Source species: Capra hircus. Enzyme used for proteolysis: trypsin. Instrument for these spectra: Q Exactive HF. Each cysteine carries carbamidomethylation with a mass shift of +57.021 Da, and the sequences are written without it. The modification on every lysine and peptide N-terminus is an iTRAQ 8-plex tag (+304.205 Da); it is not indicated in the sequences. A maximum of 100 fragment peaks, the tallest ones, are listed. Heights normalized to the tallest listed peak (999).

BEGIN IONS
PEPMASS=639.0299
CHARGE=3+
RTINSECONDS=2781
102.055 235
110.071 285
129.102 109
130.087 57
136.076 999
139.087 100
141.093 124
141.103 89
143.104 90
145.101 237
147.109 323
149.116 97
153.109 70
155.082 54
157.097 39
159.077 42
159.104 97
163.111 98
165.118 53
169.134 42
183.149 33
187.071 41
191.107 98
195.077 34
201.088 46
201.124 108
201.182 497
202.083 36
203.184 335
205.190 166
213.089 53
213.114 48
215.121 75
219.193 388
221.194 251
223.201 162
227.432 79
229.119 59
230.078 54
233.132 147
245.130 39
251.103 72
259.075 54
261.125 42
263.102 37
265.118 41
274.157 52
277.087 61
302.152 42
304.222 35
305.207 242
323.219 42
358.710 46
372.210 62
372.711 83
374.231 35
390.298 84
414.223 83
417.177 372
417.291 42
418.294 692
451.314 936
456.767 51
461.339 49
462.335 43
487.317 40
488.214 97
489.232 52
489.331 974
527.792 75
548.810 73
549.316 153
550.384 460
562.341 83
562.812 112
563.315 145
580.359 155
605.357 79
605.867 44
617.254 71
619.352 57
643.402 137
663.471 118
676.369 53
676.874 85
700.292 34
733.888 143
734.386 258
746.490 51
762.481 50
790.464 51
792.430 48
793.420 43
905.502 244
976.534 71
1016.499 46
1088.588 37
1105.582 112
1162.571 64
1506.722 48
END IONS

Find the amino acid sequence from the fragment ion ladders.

The neutral mass of the precursor (m/z 639.0299, 3+) is 1914.068 Da.

The y ions, taken from the C-terminus, build up from water plus a proton (19.018):
y1 451.314: +432.296 = K(+304.21)
y2 550.384: +99.070 = V
y3 663.471: +113.087 = L/I
Last y -> MH+ (whole peptide): 1251.60 = an unread stretch

b series, N-terminal residue first, counted from a proton (1.007):
b1 418.294: +417.287 = L/I with the terminal +304.21
b2 489.331: +71.037 = A
b4 643.402: +154.071 = a gap that fits G + P (order open)
b5 790.464: +147.062 = F
b6 905.502: +115.038 = D
b7 976.534: +71.032 = A
b8 1105.582: +129.048 = E

From b 1105.582, y 663.471 and the neutral mass: 147.03 = M(+15.99)

What the steps support is LA[154.071 Da]FDAEM(ox)LVK; they leave the rest open. L = Leu or Ile.

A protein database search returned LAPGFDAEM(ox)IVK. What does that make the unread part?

Gap 154.071 -> PG (154.074)
Whole peptide: calculated 1914.075 Da, measured 1914.068.

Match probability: 99%
Assignments: 451.314 is y1 +K; 550.384 is y2 +V; 663.471 is y3 +I; 563.315 is y7^2; 418.294 is b1 +L; 489.331 is b2 +A; 643.402 is b4 +PG; 790.464 is b5 +F; 905.502 is b6 +D; 976.534 is b7 +A; 1105.582 is b8 +E; 390.298 is a1; 461.339 is a2; 762.481 is a5; 417.177 is int PGFD; 488.214 is int PGFDA; 489.232 is int EM(ox)IV; 617.254 is int PGFDAE; 102.055 is Imm-E